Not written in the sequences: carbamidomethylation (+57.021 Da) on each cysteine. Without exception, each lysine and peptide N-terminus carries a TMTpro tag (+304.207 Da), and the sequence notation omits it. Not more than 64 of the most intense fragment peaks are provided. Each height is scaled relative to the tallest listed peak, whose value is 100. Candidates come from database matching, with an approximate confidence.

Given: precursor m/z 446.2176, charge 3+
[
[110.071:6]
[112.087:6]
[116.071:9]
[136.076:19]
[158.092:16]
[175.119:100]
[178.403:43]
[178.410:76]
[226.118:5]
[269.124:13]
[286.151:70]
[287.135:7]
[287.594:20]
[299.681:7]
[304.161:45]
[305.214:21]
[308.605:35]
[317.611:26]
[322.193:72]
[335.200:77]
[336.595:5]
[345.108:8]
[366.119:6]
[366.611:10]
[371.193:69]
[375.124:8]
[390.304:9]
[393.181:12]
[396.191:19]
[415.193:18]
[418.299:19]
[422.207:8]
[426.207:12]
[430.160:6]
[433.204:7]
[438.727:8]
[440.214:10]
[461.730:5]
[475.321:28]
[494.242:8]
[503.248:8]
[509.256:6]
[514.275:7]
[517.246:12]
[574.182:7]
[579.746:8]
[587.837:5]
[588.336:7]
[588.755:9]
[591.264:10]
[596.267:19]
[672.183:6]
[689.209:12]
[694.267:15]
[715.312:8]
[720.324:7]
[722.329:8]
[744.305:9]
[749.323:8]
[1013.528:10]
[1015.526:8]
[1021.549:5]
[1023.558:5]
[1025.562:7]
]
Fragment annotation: 175.119 (y1 +R) | 304.161 (y2 +E) | 433.204 (y3 +E) | 596.267 (y4 +Y) | 375.124 (y5(2+) +D(ca)) | 418.299 (b1 +L) | 475.321 (b2 +G) | 158.092 (y1-NH3) | 286.151 (y2-H2O) | 287.135 (y2-NH3) | 415.193 (y3-H2O) | 366.119 (y5-H2O(2+)) | 366.611 (y5-NH3(2+)) | 390.304 (a1) | 440.214 (parent-H2O(3+)) | 112.087 (Imm-R-NH3) | 136.076 (Imm-Y) | 305.214 (cleaved tag)
Peptide: LGLDYEER + a calcium ion in place of two protons (+37.947 Da) (site open)
Confidence: 90%
Next best: n/a
Protein: Prohibitin-2 (PHB2, Q99623); Precursor neutral mass: 1335.631 Da

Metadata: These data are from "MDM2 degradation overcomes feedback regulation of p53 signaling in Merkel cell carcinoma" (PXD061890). Biological source: Homo sapiens. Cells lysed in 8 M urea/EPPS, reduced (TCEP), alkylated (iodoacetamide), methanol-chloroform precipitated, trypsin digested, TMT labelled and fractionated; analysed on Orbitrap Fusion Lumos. The protease used was trypsin. Acquisition details: instrument Orbitrap Fusion Lumos, fragmentation HCD.